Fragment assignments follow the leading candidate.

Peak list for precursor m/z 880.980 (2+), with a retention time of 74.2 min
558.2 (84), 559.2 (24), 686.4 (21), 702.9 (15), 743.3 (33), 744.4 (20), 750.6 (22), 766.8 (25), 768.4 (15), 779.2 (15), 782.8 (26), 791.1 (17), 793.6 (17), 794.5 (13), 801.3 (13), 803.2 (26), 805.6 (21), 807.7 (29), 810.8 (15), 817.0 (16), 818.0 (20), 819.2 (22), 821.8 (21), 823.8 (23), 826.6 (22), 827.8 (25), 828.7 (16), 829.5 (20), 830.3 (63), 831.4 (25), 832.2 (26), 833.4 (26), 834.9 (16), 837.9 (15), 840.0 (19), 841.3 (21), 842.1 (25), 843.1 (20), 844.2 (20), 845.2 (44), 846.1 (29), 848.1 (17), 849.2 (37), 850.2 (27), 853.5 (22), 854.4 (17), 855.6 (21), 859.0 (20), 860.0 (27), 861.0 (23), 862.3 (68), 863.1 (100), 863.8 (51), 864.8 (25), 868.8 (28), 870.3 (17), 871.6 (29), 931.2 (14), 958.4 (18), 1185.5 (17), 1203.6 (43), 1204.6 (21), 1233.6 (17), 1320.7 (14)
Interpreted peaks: 558.2 y6, 559.2 y6 13C, 686.4 y8, 743.3 y9, 744.4 y9 13C, 830.3 y10, 831.4 y10 13C, 958.4 y12, 1185.5 b13-H2O, 1203.6 b13, 1204.6 b13 13C, 1233.6 y14, 1320.7 y15
Best hit: LIITSFQGASGGAPSLGGK (prob. 80%) or something unlisted (prob. 20%)

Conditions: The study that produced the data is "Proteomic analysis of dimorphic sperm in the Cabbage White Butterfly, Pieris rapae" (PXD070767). The specimen is from Pieris rapae rapae. Sample conditions: health: wild-caught adult male. Cleavage enzyme: trypsin. Instrument used: Orbitrap Fusion Lumos. Fragmentation used: CID. Fragment tolerance: 0.5 m/z.